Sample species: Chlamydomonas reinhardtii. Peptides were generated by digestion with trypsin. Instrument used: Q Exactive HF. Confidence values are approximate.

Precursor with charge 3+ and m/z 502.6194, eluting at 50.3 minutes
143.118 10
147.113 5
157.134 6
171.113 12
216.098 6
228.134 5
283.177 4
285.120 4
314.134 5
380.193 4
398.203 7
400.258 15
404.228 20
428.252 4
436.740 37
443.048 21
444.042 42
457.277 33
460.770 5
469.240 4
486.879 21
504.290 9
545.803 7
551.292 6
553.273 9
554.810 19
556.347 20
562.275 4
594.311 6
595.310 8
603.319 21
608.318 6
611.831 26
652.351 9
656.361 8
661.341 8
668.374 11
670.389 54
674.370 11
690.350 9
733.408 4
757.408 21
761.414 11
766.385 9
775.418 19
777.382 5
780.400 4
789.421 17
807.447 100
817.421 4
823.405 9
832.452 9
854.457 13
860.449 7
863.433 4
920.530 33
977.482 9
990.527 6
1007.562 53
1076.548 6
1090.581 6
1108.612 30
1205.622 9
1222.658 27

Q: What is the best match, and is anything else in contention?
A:
1. VAINTSIHNVGPGVK (0.99)

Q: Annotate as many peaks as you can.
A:
147.113: y1
400.258: y4
457.277: y5
556.347: y6
670.389: y7
807.447: y8
404.228: y8²⁺
920.530: y9
460.770: y9²⁺
1007.562: y10
504.290: y10²⁺
1108.612: y11
554.810: y11²⁺
1222.658: y12
611.831: y12²⁺
668.374: y13²⁺
171.113: b2
545.803: y11-H2O²⁺
1205.622: y12-NH3
603.319: y12-NH3²⁺
143.118: a2
216.098: internal-NT
228.134: internal-IN